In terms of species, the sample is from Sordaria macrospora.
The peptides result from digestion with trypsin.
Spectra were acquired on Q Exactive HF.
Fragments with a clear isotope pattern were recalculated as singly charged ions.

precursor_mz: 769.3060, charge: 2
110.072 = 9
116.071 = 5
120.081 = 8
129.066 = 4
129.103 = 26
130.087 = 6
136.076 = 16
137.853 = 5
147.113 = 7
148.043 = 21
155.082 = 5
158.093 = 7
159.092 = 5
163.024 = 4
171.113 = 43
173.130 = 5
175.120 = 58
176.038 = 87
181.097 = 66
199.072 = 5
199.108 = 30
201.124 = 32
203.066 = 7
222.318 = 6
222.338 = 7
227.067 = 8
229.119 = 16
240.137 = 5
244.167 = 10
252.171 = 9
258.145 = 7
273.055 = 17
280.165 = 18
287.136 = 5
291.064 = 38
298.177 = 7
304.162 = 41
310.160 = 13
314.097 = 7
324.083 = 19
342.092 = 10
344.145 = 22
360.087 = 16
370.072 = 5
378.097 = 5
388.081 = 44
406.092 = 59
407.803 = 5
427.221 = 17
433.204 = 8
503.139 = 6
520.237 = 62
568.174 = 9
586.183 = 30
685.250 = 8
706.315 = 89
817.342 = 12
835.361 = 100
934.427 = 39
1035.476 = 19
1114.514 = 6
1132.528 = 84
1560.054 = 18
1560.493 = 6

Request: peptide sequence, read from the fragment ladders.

The neutral mass is 1536.597 Da for the 2+ precursor at m/z 769.3060.

y ladder (C-terminus first), start = water + proton (19.018):
y1 175.120: +156.102 = R
y2 304.162: +129.042 = E
y3 433.204: +129.042 = E
y4 520.237: +87.033 = S
y5 706.315: +186.078 = W
y6 835.361: +129.046 = E
y7 934.427: +99.066 = V
y8 1035.476: +101.049 = T
y9 1132.528: +97.052 = P
Going from the last y ion to the whole peptide (MH+): 405.08 = an unread stretch

b ladder, starting at 1.007 for a proton, read from the N-terminus:
b1 176.038: +175.031 = M(+15.99) with the terminal +27.99
b2 291.064: +115.026 = D
b3 406.092: +115.028 = D

The spectrum matches (fo)-M(ox)DDPTVEWSEER, whose calculated mass is 1536.604 Da.

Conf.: strong
Explained peaks: 175.12 y1; 304.16 y2; 433.20 y3; 520.24 y4; 706.32 y5; 835.36 y6; 934.43 y7; 1035.48 y8; 1132.53 y9; 176.04 b1; 291.06 b2; 406.09 b3; 158.09 y1-NH3; 287.14 y2-NH3; 817.34 y6-H2O; 1114.51 y9-H2O; 227.07 b2-CH4SO; 273.06 b2-H2O; 342.09 b3-CH4SO; 388.08 b3-H2O; 586.18 b5-H2O; 685.25 b6-H2O; 148.04 a1; 378.10 a3; 171.11 PT-CO internal; 173.13 TV-CO internal; 181.10 PT-H2O internal; 199.11 PT internal; 201.12 TV internal; 229.12 VE internal; 280.17 PTV-H2O internal; 298.18 PTV internal; 427.22 PTVE internal; 159.09 Imm-W